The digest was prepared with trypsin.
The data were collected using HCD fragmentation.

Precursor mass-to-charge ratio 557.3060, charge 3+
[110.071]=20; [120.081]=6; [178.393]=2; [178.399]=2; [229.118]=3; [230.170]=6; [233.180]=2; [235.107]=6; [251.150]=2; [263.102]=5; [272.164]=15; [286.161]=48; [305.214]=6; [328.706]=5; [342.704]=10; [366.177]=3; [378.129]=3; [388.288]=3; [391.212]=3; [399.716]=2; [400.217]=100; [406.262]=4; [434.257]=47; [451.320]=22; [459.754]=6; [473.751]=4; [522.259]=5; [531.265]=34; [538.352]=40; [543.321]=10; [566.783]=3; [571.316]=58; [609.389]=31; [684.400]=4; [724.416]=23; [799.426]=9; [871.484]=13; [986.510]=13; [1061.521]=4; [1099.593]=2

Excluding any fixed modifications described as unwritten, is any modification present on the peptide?
Yes, modified as follows: a TMTpro tag on the N-terminus and a TMTpro tag on K9.

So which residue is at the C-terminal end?
Lysine, i.e. K.

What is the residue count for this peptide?
Number of residues: 9.

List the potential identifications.
1. [+304.2071]-EHLDFDASK[+304.2071] | 99%

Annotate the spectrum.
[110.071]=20 [immonium H]; [120.081]=6 [immonium F]; [178.393]=2 [?]; [178.399]=2 [?]; [229.118]=3 [int. LD]; [230.170]=6 [?]; [233.180]=2 [?]; [235.107]=6 [int. DF-CO]; [251.150]=2 [int. HL]; [263.102]=5 [int. DF]; [272.164]=15 [?]; [286.161]=48 [b(2)^2]; [305.214]=6 [intact tag]; [328.706]=5 [?]; [342.704]=10 [b(3)^2]; [366.177]=3 [int. HLD]; [378.129]=3 [int. DFD]; [388.288]=3 [?]; [391.212]=3 [b(4)-H2O^2]; [399.716]=2 [?]; [400.217]=100 [b(4)^2]; [406.262]=4 [a(1)]; [434.257]=47 [b(1)]; [451.320]=22 [y(1)]; [459.754]=6 [?]; [473.751]=4 [b(5)^2]; [522.259]=5 [b(6)-H2O^2]; [531.265]=34 [b(6)^2]; [538.352]=40 [y(2)]; [543.321]=10 [a(2)]; [566.783]=3 [b(7)^2]; [571.316]=58 [b(2)]; [609.389]=31 [y(3)]; [684.400]=4 [b(3)]; [724.416]=23 [y(4)]; [799.426]=9 [b(4)]; [871.484]=13 [y(5)]; [986.510]=13 [y(6)]; [1061.521]=4 [b(6)]; [1099.593]=2 [y(7)]

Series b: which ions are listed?
b1, b2, b3, b4, b5, b6 and b7.